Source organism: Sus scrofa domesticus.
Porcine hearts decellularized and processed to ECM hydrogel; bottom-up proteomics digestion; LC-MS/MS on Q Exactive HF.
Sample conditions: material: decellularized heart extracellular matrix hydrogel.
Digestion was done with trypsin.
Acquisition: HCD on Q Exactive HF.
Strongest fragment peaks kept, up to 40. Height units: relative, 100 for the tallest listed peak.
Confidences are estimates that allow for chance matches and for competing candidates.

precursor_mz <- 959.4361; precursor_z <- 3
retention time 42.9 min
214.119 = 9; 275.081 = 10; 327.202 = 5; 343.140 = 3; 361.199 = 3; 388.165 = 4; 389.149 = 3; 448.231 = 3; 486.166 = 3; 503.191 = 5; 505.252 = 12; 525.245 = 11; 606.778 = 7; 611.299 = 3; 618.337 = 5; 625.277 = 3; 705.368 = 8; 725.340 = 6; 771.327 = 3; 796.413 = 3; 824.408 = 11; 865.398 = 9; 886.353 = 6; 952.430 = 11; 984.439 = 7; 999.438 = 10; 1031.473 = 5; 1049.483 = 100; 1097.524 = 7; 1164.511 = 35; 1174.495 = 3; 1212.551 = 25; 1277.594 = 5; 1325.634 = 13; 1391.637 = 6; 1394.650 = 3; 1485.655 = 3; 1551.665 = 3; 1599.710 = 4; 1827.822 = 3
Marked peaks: 1049.483: y9; 1164.511: y10; 1212.551: b10; 1325.634: b11; 505.252: y4; 525.245: y9^2; 824.408: b7; 952.430: y8; 275.081: internal-C(+57.02)N; 214.119: b2; 865.398: y7; 705.368: y6; 984.439: b8; 606.778: b10^2; 1097.524: b9; 725.340: b6; 1391.637: y12; 1277.594: y11; 1031.473: y9-18; 327.202: b3; 503.191: internal-DIC(+57.02)N; 618.337: y5; 388.165: internal-IC(+57.02)N; 1599.710: b13; 361.199: y2; 1827.822: b15; 448.231: y3; 1485.655: b12; 389.149: internal-C(+57.02)LD; 1551.665: y13; 796.413: a7
Top hit: NVLTC(+57.02)HVC(+57.02)LDIC(+57.02)NIDPSC(+57.02)SLGSWR, 99%
PTMs: carbamidomethylation on C5, carbamidomethylation on C8, carbamidomethylation on C12 and carbamidomethylation on C18 | Chemical formula: C119H190N36O39S4 | Error: -0.3 ppm | Explained intensity: 90% | Bonds covered: 19 of 23 | Residues the ladder does not order: N1-V2, T4-H6, W23-R24